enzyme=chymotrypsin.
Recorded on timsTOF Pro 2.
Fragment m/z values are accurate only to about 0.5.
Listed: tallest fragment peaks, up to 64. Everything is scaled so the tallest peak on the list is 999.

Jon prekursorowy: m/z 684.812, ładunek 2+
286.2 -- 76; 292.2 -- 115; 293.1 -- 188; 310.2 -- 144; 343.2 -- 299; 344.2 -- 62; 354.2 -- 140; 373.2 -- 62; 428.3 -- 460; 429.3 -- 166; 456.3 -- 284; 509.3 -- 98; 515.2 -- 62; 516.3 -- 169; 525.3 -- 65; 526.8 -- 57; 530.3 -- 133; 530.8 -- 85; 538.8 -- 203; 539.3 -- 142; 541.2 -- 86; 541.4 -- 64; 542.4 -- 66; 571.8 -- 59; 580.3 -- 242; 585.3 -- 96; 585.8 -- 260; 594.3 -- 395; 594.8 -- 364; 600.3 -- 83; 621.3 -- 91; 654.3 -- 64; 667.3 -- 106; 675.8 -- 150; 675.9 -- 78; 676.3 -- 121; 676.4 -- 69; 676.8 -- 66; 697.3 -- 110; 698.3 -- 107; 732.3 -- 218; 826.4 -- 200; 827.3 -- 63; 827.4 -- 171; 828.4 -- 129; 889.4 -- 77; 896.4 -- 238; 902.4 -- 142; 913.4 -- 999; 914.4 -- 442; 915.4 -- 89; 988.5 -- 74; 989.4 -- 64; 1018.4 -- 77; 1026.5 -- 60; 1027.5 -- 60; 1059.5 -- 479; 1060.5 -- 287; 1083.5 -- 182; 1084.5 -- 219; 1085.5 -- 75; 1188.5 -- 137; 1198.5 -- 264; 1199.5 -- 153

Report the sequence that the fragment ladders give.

The neutral mass of the precursor (m/z 684.812, 2+) is 1367.609 Da.

y series, read from the C-terminus, beginning at water plus a proton (19.018):
y2 310.2: +291.2 = possibly C(+57.02) + M, or K/Q + Y
y4 541.2: +231.0 = possibly A + C(+57.02)
y5 697.3: +156.1 = R
y6 826.4: +129.1 = E
y7 913.4: +87.0 = S
y8 1026.5: +113.1 = L/I
y9 1083.5: +57.0 = G
y10 1198.5: +115.0 = D
Delta mass, final y ion to intact peptide (MH+): 170.1 = possibly A + V, or G + L/I

b ladder (N-terminus first), start = proton (1.007):
b? 286.2: +285.2 = possibly E + R, or V + W
b? 343.2: +57.0 = G
b? 456.3: +113.1 = L/I
b? 988.5: +532.2 = residues left unassigned
b? 1059.5: +71.0 = A
Going from the last b ion to the whole peptide (MH+ minus water): 291.1 = possibly C(+57.02) + M, or K/Q + Y

The complement of y 541.2 lies 160.1 from b 988.5: C(+57.02)

Combined: [gap 170.1]DGLSERC(+57.02)A[gap 291.2]. These steps give only the mass of each gap. Leu and Ile weigh the same, so both are written L.

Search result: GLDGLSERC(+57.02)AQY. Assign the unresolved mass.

Gap 170.1 -> GL (170.106)
Gap 291.2 -> QY (291.122)
Total: 1367.614 Da calculated, 1367.609 Da from the precursor.

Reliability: confident, 99%
Identified fragments:
mz,ion
286.2,b3
292.2,y2-H2O
293.1,y2-NH3
310.2,y2
343.2,b4
428.3,a5
456.3,b5
515.2,a6
525.3,b6-H2O
530.3,b10++
541.2,y4
594.3,b11++
654.3,b7-H2O
675.8,precursor-H2O++
697.3,y5
826.4,y6
827.3,y6 13C
896.4,y7-NH3
913.4,y7
914.4,y7 13C
988.5,b9
1026.5,y8
1059.5,b10
1060.5,b10 13C
1083.5,y9
1198.5,y10
1199.5,y10 13C